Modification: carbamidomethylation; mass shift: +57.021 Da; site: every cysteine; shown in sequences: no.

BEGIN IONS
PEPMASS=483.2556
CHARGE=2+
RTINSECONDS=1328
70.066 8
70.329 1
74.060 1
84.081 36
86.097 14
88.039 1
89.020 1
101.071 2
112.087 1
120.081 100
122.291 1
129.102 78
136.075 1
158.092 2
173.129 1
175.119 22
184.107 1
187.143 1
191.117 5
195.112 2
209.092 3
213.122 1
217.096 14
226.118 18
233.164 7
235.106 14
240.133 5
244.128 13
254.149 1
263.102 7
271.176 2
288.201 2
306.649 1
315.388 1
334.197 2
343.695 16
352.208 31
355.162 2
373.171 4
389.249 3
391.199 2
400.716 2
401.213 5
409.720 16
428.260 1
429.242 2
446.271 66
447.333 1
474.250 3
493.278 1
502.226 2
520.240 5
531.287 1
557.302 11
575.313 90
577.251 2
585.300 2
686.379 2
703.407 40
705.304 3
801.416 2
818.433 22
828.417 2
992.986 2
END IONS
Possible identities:
* FDKEGTLR	99%
Modified residues: none | Elemental formula: C42H68N12O14 | Precursor error: -1.2 ppm | Share of listed intensity explained: 76% | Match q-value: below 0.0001 | Precursor neutral mass: 964.497 Da | Residues the ladder does not order: none
Annotation:
| m/z | ion |
|---|---|
| 120.081 | imm. F |
| 575.313 | y5 |
| 446.271 | y4 |
| 703.407 | y6 |
| 84.081 | imm. K-NH3 |
| 352.208 | y6^2+ |
| 818.433 | y7 |
| 175.119 | y1 |
| 409.720 | y7^2+ |
| 343.695 | y6-NH3^2+ |
| 235.106 | a2 |
| 86.097 | imm. L/I |
| 244.128 | internal DK |
| 557.302 | y5-H2O |
| 263.102 | b2 |
| 520.240 | b4 |
| 373.171 | internal DKE |
| 389.249 | y3 |
| 474.250 | precursor-H2O^2+ |
| 686.379 | y6-NH3 |
| 355.162 | internal DKE-H2O |
| 288.201 | y2 |
| 158.092 | y1-NH3 |
| 271.176 | y2-NH3 |
| 801.416 | y7-NH3 |
| 400.716 | y7-H2O^2+ |
| 429.242 | y4-NH3 |
| 502.226 | b4-H2O |
| 391.199 | b3 |
| 88.039 | imm. D |
| 428.260 | y4-H2O |
| 74.060 | imm. T |
| 112.087 | imm. R-NH3 |

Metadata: organism=Mytilus edulis. The sample: material: digestive gland mitochondria; extract: phosphoprotein enrichment; treatment: hypoxia-reoxygenation (10 min anoxia, 15 min reoxygenation). Proteolysis: trypsin. Source instrument: Q Exactive.